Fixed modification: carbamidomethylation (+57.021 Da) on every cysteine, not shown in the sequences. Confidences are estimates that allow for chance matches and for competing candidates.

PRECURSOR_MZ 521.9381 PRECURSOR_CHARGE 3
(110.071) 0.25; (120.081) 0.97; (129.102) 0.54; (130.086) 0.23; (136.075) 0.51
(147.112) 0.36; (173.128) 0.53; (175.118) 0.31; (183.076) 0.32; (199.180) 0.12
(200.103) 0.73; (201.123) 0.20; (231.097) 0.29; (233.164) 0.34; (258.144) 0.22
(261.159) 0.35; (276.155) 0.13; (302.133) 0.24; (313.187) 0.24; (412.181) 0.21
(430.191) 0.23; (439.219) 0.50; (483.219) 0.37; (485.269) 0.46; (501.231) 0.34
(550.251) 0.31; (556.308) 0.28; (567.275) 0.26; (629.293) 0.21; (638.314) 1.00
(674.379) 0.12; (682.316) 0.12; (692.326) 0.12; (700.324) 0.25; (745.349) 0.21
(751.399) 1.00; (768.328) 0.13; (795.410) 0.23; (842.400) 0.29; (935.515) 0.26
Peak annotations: 147.11 (y1), 276.16 (y2), 439.22 (y3), 567.28 (y4), 638.31 (y5), 751.40 (y6), 935.52 (y8), 200.10 (b2), 430.19 (b4), 501.23 (b5), 629.29 (b6), 700.32 (b7), 129.10 (y1-18), 130.09 (y1-17), 258.14 (y2-18), 550.25 (y4-17), 183.08 (b2-17), 412.18 (b4-18), 483.22 (b5-18), 682.32 (b7-18), 795.41 (b8-18), 231.10 (int(TE)), 302.13 (int(TEA)), 313.19 (int(QAI)), 136.08 (Imm-Y)
Assignment: AQTEAQAIIAQYEK (0.99)
Monoisotopic mass: 1562.7940 Da; Share of listed intensity explained: 66%; Bond coverage: 11 of 13; Neutral mass: 1562.792 Da

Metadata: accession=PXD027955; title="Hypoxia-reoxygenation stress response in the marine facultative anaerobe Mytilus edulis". Derived from Mytilus edulis. Digest: trypsin. The spectra were recorded on Q Exactive.